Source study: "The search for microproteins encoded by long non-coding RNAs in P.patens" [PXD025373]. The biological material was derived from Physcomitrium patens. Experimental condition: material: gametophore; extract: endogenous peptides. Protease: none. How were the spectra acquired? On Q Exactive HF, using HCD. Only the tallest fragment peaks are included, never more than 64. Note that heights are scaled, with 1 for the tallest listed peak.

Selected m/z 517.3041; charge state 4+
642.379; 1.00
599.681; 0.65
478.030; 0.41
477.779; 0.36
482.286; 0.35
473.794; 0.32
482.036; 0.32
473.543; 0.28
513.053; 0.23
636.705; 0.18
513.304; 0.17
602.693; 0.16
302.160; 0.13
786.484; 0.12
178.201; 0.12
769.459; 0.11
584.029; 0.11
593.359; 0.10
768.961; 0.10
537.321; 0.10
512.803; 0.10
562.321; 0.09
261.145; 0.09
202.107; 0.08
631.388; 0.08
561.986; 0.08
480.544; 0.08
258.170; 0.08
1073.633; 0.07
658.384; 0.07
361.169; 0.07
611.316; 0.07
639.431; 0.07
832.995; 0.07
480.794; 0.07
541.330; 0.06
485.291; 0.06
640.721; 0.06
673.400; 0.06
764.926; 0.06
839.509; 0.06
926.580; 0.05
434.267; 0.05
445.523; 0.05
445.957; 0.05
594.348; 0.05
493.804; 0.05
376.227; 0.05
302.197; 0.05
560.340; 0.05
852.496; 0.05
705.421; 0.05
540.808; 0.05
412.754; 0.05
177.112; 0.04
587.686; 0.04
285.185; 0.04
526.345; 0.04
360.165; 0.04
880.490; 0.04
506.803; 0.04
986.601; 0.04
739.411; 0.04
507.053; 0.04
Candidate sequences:
#1 [Acetyl]-VKIRPDEISSIIRKQIE	0.99
Calculated mass: 2065.1895 Da | Precursor error: -1.1 ppm | Measured neutral mass: 2065.187 Da
Annotation:
| m/z | ion |
|---|---|
| 642.379 | y16^3 |
| 599.681 | y15^3 |
| 482.286 | y16^4 M+1 |
| 482.036 | y16^4 |
| 513.053 | prec-NH3^4 |
| 513.304 | prec-NH3^4 M+1 |
| 602.693 | b15^3 |
| 786.484 | y6 |
| 769.459 | y6-NH3 |
| 537.321 | y9^2 |
| 512.803 | prec-H2O^4 |
| 562.321 | y14^3 M+1 |
| 261.145 | y2 |
| 561.986 | y14^3 |
| 1073.633 | y9 |
| 658.384 | y11^2 |
| 485.291 | y8-NH3^2 |
| 673.400 | y5 |
| 839.509 | b14^2 |
| 493.804 | y8^2 |
| 376.227 | b6^2 |
| 852.496 | a7 |
| 540.808 | b9^2 |
| 526.345 | IRKQ internal |
| 880.490 | b7 |
| 986.601 | y8 |